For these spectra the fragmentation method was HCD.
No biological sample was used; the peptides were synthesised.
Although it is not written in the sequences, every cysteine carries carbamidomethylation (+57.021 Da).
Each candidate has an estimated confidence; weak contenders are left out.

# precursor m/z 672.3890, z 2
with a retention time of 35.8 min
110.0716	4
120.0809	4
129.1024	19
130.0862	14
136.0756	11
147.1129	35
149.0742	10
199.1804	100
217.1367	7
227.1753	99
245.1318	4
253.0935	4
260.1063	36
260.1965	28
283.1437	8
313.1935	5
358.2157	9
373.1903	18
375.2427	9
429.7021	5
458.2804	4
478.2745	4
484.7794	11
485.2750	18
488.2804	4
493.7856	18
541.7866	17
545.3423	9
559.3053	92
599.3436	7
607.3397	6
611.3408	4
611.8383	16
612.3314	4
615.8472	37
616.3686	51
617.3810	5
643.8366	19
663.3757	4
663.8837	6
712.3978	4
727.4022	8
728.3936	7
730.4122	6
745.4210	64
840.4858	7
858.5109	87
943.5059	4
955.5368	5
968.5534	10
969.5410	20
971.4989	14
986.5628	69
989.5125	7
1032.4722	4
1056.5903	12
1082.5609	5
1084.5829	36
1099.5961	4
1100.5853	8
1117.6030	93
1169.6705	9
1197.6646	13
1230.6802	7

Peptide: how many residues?
A total of 11 residues.

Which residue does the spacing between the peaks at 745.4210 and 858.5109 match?
For a gap of 113.0899, the match is leucine or isoleucine (L/I), with residue mass 113.0841.

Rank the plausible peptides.
LLMQLEAREIK
Confidence in the match: 99%

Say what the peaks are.
y1-H2O (129.1024); y1-NH3 (130.0862); y1 (147.1129); a2 (199.1804); internal-LM-CO (217.1367); b2 (227.1753); internal-LM (245.1318); internal-MQ (260.1063); y2 (260.1965); b3 (358.2157); internal-LMQ (373.1903); b8++ (478.2745); y8-H2O++ (484.7794); y8-NH3++ (485.2750); y8++ (493.7856); y4 (545.3423); y9++ (559.3053); y10-NH3++ (607.3397); y10++ (615.8472); y6 (745.4210); y7-H2O (840.4858); y7 (858.5109); b8 (955.5368); y8-H2O (968.5534); y8-NH3 (969.5410); y8 (986.5628); a9 (1056.5903); b9 (1084.5829); y9-H2O (1099.5961); y9-NH3 (1100.5853); y9 (1117.6030); a10 (1169.6705); b10 (1197.6646); y10 (1230.6802)